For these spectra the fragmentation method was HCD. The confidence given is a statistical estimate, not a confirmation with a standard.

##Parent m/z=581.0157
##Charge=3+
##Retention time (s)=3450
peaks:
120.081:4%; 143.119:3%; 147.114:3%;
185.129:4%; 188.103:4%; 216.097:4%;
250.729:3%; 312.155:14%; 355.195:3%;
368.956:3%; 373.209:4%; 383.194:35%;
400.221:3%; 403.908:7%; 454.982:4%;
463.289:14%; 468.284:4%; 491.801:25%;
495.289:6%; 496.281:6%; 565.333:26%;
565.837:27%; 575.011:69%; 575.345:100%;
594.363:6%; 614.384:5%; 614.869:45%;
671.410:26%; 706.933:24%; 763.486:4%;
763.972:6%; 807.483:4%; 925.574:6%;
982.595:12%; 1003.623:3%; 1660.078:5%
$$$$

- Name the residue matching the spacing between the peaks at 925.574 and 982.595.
  The residue mass of glycine (G) is 57.021, which matches the gap of 57.021.

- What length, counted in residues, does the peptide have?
  The peptide has 16 residues.

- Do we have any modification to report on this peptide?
  No, there is none to report.

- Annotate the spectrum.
  y1 (147.114), y3 (373.209), y5 (614.384), y8 (925.574), y8^2 (463.289), y9 (982.595), y9^2 (491.801), y10^2 (565.333), y11^2 (614.869), y12^2 (671.410), y13^2 (706.933), y14^2 (763.486), b2 (216.097), b4 (400.221), y3-18 (355.195), b3-17 (312.155), b4-17 (383.194), b5-18 (495.289), b5-17 (496.281), b6-18 (594.363), a2 (188.103), precursor-18^3 (575.011), precursor-17^3 (575.345), internal IA (185.129), internal LKPE (468.284), F immonium (120.081), y10^2 13C (565.837)

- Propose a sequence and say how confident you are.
  * QSIAIVFGPTLLKPEK	0.99

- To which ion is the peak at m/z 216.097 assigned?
  Peak m/z 216.097 -> b2: the first 2 residues (QS), charge 1+.

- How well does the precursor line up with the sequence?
  Calc. m/z 581.0135, error +3.9 ppm.

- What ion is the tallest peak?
  For m/z 575.345, the assignment is precursor-17^3: the whole peptide after loss of ammonia.

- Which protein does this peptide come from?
  Rho GTPase-activating protein 12 (ARHGAP12, Q8IWW6), residues 802 to 817.